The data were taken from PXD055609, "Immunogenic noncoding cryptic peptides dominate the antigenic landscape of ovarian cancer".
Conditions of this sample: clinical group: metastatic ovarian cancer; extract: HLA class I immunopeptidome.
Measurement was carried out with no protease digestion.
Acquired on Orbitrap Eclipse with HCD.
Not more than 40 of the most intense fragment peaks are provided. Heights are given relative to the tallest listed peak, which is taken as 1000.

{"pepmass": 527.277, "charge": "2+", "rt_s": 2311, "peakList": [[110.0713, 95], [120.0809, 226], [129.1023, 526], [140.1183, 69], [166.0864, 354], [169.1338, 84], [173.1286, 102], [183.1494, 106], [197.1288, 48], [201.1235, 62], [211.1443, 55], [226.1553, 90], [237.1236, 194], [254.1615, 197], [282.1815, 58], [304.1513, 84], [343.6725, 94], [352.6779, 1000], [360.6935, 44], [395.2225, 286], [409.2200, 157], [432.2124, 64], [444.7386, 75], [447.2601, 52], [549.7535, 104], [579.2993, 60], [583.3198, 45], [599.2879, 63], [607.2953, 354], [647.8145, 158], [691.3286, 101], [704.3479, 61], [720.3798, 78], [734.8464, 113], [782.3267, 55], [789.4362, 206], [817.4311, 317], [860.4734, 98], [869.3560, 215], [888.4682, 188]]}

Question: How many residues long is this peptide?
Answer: The peptide has 9 residues.

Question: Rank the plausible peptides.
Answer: RPHSEPLAF
ID confidence: 0.99
Lower-ranked matches: none close

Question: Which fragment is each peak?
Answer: 110.0713 imm(H), 120.0809 imm(F), 166.0864 y1, 183.1494 internal-PL-CO, 211.1443 internal-PL, 237.1236 y2, 254.1615 b2, 282.1815 internal-PLA, 304.1513 b5++, 343.6725 b6-H2O++, 352.6779 b6++, 409.2200 b7++, 444.7386 b8++, 447.2601 y4, 579.2993 a5, 607.2953 b5, 704.3479 b6, 789.4362 a7, 817.4311 b7, 860.4734 a8, 888.4682 b8

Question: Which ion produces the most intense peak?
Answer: The m/z 352.6779 peak is b6++, meaning the first 6 residues (RPHSEP), charge 2+.

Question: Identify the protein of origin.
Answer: Heat shock protein beta-7 (HSPB7, Q9UBY9), residues 57 to 65.